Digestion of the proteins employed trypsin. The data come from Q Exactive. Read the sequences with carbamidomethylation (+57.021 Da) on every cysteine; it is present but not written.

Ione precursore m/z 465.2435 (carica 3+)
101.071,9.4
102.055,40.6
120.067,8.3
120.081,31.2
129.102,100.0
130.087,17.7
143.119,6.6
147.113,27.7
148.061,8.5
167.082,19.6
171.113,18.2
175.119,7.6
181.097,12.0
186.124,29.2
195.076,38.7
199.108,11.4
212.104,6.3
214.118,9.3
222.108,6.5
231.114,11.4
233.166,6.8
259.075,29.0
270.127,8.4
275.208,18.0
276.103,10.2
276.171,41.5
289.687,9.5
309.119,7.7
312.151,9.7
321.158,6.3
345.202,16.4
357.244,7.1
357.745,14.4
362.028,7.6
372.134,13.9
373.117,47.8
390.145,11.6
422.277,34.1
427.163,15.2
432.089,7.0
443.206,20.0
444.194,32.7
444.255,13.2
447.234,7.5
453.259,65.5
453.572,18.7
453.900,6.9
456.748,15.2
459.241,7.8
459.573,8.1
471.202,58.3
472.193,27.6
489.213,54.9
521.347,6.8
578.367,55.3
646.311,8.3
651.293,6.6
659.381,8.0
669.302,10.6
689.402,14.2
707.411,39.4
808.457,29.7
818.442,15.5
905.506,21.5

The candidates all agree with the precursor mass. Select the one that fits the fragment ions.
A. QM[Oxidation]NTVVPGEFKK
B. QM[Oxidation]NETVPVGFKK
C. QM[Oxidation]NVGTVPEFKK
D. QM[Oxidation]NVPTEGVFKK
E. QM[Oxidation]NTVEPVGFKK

Answer: D

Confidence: 99%
Interpreted peaks: 129.102: y1-H2O | 453.259: y8++ | 471.202: b4-H2O | 578.367: y5 | 489.213: b4 | 373.117: b3-NH3 | 276.171: int FK | 102.055: imm E | 707.411: y6 | 422.277: y3 | 120.081: imm F | 808.457: y7 | 186.124: int NV-CO | 259.075: b2-NH3 | 147.113: y1 | 905.506: y8 | 171.113: int PT-CO | 275.208: y2 | 130.087: y1-NH3 | 345.202: y6-H2O++ | 689.402: y6-H2O | 372.134: b3-H2O | 444.255: y8-H2O++ | 181.097: int PT-H2O | 390.145: b3 | 199.108: int PT | 669.302: b6-H2O | 276.103: b2 | 289.687: y5++ | 101.071: a1 | 214.118: int NV | 459.573: parent-NH3+++ | 459.241: parent-H2O+++ | 521.347: y4 | 212.104: b2-CH4SO